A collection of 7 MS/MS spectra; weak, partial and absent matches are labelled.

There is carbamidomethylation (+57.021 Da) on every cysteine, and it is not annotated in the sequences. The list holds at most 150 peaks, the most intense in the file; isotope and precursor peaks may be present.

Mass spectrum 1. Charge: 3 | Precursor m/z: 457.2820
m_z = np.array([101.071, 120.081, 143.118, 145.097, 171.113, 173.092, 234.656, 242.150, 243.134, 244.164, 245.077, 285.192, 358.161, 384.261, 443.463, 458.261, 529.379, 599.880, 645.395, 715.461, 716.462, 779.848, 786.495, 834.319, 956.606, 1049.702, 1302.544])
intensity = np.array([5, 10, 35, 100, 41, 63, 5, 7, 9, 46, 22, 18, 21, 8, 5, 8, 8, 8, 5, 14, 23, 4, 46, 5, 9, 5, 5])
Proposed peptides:
1. TAVAAGIAWLLRK: 90%
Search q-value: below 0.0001
Organism: Nitrososphaera viennensis
Neutral mass: 1368.824 Da
Peak annotations: y4 (529.379), y5 (715.461), y6 (786.495), y8 (956.606), b2 (173.092), a2 (145.097), a3 (244.164), int AV-CO (143.118), int AV (171.113), int AVA (242.150)

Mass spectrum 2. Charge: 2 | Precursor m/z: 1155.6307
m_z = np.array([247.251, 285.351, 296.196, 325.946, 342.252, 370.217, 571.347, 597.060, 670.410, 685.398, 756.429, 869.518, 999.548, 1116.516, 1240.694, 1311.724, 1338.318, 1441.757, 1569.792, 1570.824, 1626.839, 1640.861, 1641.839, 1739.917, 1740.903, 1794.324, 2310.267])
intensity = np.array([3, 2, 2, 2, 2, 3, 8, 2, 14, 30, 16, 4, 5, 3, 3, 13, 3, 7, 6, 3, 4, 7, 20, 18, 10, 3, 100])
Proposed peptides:
1. KEVTLVAEEAEIEIAPGERVK: 90%
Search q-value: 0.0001
Organism: Nitrososphaera viennensis
Neutral mass: 2309.247 Da
Peak annotations: y6 (685.398), y7 (756.429), y8 (869.518), y11 (1240.694), y12 (1311.724), y14 (1569.792), y15 (1640.861), y16 (1739.917), b5 (571.347), b6 (670.410), b9 (999.548), b13 (1441.757), prec (2310.267)

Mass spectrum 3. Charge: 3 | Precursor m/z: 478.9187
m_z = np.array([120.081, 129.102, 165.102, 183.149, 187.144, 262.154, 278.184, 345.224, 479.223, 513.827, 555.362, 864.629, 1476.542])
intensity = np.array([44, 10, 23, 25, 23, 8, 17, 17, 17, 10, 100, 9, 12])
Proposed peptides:
1. FCELTGATPILGR: 60%
Neutral mass: 1433.734 Da
Peak annotations: y3 (345.224), y5 (555.362), y5++ (278.184), imm. F (120.081)

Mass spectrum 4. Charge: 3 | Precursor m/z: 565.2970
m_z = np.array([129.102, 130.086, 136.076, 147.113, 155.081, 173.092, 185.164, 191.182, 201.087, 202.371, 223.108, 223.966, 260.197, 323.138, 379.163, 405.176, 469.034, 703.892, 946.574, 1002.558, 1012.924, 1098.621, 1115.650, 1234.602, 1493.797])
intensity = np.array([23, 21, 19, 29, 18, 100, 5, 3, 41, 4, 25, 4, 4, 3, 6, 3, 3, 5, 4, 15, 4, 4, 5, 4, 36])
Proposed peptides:
1. AESYQILQREDTLK: 90%
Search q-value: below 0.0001
Organism: Nitrososphaera viennensis
Neutral mass: 1692.869 Da
Peak annotations: y1 (147.113), y2 (260.197), y8 (1002.558), y9 (1115.650), y11++ (703.892), y12 (1493.797), b2 (201.087), y1-H2O (129.102), y1-NH3 (130.086), y9-NH3 (1098.621), a2 (173.092), int SYQ (379.163), imm. Y (136.076)

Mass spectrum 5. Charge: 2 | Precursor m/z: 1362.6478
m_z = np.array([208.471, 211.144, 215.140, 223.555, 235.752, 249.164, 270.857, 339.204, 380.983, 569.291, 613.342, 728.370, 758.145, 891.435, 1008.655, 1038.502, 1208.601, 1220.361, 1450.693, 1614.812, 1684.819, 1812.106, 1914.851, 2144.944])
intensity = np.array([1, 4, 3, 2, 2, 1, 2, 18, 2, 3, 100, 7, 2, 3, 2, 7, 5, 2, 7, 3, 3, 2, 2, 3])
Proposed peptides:
1. EIPIQTEGGDAYGGQGLFYDPGGNLR: 90%
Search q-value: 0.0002
Organism: Nitrososphaera viennensis
Neutral mass: 2723.281 Da
Peak annotations: y6 (613.342), y7 (728.370), y8 (891.435), y9 (1038.502), y11 (1208.601), y14 (1450.693), y16 (1684.819), a2 (215.140), int IP (211.144), int PIQ (339.204), int PIQTE (569.291)

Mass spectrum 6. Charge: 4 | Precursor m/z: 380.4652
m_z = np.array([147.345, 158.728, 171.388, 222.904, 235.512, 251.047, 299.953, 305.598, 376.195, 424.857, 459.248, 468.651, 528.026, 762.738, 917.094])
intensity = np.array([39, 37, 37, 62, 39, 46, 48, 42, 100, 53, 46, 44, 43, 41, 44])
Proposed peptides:
1. KSGRPYVEIIGSGR: 60%
Neutral mass: 1517.832 Da
Peak annotations: y4 (376.195), b8++ (459.248)

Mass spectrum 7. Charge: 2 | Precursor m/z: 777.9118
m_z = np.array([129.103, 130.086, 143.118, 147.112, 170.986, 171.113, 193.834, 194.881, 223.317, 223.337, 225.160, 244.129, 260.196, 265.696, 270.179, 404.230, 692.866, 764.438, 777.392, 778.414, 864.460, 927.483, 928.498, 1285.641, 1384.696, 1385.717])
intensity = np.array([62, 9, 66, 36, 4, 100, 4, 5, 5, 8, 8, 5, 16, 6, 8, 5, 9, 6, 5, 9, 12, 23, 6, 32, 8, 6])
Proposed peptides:
1. AVVDDKYYNNLLK: 99%
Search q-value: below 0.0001
Organism: Nitrososphaera viennensis
Neutral mass: 1553.809 Da
Peak annotations: y1 (147.112), y2 (260.196), y6 (764.438), y7 (927.483), y10 (1285.641), y11 (1384.696), y11++ (692.866), b2 (171.113), b3 (270.179), y1-H2O (129.103), y1-NH3 (130.086), a2 (143.118), int DK (244.129)

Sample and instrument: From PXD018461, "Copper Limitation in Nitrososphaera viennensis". Biological source: Nitrososphaera viennensis EN76. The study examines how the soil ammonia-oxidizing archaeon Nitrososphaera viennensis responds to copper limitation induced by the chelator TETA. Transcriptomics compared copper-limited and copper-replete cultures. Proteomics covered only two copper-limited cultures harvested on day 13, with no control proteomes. Cleavage enzyme: trypsin. Measurements were performed with Q Exactive Plus as the instrument. Fragments with a clear isotope pattern were recalculated as singly charged ions.